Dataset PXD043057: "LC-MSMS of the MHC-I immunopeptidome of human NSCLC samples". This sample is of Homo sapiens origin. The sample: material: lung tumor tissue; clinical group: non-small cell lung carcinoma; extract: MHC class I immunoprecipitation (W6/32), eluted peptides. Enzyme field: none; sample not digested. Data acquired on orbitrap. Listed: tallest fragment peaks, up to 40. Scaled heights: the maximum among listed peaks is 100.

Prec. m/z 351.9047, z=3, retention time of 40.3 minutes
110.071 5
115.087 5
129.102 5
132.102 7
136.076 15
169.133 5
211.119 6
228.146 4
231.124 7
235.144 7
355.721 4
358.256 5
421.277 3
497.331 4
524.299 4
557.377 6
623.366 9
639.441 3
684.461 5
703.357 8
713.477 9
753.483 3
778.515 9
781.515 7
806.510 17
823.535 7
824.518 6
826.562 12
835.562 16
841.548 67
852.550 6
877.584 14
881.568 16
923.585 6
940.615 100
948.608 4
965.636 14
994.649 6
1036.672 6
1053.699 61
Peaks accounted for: 132.10 y1 | 211.12 b2-NH3 | 228.15 b2 | 497.33 b4 | 557.38 y5 | 713.48 y6 | 806.51 b7-NH3 | 823.54 b7 | 826.56 y7 | 965.64 y8-NH3 | 1053.70 prec
Proposed sequence: ARLRGIRVL
Confidence in the match: 99%
Modified residues: none; Molecular formula: C46H88N18O10; Intensity explained: 29%; Bond coverage: 5 of 8